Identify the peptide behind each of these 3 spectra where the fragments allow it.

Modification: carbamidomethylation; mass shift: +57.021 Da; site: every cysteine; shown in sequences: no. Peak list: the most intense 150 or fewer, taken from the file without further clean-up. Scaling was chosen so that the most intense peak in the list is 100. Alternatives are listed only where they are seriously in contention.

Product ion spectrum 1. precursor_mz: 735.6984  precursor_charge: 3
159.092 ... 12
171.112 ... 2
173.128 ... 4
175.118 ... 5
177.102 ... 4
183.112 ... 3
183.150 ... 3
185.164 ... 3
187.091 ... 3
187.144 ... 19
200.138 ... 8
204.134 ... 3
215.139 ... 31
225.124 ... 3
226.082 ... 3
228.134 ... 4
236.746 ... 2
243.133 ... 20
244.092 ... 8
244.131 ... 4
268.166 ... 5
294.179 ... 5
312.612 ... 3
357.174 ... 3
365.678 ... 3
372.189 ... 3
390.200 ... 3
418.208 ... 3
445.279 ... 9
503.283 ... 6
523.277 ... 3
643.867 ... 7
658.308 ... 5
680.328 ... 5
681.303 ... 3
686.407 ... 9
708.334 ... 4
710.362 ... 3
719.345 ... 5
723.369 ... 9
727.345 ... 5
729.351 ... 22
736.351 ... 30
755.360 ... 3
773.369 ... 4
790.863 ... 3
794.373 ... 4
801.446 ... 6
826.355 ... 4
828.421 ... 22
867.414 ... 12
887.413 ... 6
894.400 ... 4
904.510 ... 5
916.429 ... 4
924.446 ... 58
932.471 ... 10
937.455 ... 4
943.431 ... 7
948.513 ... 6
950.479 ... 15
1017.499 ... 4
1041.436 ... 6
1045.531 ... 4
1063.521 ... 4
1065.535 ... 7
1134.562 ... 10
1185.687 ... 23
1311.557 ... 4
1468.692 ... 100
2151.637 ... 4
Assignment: KGTNAEGAVDQAS[+27.9949]FDAGIANIK
Confidence: probable, 90%
Theoretical neutral mass: 2204.0709 Da | Species: Flavobacterium johnsoniae
Labelled peaks:
mz,ion
228.134,internal GAV
244.092,internal DAG
357.174,internal EGAV
445.279,y4
523.277,y10-H2O++
658.308,b7
680.328,y13-H2O++
686.407,y7
729.351,b8
794.373,y16-NH3++
801.446,y8
828.421,b9
867.414,y17++
916.429,b19++
943.431,b10
948.513,y9
1045.531,y10-H2O
1063.521,y10
1134.562,y11

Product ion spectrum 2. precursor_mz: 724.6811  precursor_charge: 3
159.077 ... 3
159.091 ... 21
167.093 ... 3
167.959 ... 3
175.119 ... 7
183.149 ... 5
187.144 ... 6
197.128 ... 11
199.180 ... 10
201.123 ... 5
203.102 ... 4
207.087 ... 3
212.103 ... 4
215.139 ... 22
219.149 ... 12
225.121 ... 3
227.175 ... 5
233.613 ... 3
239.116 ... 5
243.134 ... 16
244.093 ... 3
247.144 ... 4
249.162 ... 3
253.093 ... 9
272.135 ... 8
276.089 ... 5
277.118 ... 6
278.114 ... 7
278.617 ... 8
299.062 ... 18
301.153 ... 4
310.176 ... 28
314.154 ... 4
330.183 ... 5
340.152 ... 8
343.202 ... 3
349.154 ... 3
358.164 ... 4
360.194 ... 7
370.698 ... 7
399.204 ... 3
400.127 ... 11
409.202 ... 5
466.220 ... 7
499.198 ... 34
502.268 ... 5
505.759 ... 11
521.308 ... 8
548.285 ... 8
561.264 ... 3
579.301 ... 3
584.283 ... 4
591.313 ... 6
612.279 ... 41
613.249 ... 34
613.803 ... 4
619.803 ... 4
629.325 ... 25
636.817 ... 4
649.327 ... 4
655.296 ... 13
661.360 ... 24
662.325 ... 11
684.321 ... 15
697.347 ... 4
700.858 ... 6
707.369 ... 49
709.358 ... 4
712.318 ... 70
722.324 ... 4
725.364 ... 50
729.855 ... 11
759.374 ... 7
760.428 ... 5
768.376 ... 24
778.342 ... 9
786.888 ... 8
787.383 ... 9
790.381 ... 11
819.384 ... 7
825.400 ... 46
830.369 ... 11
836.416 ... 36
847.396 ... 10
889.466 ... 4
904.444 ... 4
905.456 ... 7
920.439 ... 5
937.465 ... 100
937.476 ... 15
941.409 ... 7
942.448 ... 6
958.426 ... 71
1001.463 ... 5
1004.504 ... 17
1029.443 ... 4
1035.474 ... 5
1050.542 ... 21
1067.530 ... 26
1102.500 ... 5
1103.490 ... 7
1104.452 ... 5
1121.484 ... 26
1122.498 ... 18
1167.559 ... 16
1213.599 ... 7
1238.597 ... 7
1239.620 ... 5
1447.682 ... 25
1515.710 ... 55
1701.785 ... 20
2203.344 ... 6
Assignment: ITHTFDDQYLTEGENFLK picked at isotope +1
Confidence: probable, 90%
Theoretical neutral mass: 2170.0219 Da
Labelled peaks:
mz,ion
187.144,a2
197.128,b2-H2O
215.139,b2
521.308,y4
662.325,y11-H2O++
707.369,y6
819.384,y7-NH3
830.369,b7
836.416,y7
920.439,y8-NH3
937.465,y8
941.409,b8-NH3
958.426,b8
1050.542,y9
1103.490,b9-H2O
1104.452,b9-NH3
1121.484,b9
1213.599,y10
1701.785,y14-NH3

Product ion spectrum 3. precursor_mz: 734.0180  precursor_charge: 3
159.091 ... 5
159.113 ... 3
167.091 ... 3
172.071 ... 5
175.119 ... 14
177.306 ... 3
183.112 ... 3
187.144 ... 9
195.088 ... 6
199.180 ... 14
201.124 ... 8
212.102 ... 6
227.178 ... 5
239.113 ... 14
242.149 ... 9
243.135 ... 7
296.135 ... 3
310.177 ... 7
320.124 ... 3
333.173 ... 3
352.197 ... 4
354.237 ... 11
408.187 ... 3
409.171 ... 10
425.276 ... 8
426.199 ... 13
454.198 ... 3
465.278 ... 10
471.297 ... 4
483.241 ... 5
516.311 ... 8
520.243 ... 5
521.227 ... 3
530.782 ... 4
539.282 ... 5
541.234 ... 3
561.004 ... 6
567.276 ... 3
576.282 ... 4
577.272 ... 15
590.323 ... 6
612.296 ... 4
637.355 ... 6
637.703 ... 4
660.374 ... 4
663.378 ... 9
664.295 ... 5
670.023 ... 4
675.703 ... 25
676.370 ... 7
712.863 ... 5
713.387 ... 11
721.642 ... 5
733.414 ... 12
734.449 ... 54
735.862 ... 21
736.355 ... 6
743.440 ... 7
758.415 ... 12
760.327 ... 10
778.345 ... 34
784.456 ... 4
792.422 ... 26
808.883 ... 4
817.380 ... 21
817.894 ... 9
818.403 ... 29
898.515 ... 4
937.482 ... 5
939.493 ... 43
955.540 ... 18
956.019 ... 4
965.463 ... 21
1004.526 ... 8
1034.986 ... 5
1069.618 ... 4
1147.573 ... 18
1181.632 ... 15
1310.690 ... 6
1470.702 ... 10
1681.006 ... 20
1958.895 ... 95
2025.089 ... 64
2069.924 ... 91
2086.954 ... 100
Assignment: IQN[-17.0265]DIYCENKFEFELVR
Confidence: favoured, 70%
Competing matches: none of these (outside chance, 30%)
Labelled peaks:
mz,ion
175.119,y1
242.149,b2
243.135,internal EL
426.199,a4
454.198,b4
516.311,y4
539.282,a5
567.276,b5
663.378,y5
735.862,y11++
760.327,b12-H2O++
792.422,y6
808.883,y12-NH3++
817.380,y12++
939.493,y7
1034.986,y16-H2O++
1181.632,y9
1310.690,y10
1470.702,y11
1958.895,y15
2069.924,y16-NH3
2086.954,y16

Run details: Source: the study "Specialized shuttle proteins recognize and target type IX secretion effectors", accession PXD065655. Biological source: Flavobacterium johnsoniae. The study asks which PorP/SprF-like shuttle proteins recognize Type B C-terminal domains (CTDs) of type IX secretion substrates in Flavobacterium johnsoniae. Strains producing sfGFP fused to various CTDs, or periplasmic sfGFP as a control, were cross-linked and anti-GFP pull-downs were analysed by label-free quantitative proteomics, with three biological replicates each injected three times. Digest: trypsin. The experiment used Q Exactive Plus as its mass spectrometer. Peaks come from MaxQuant's processed lists, in which most multiply charged fragments are given as 1+.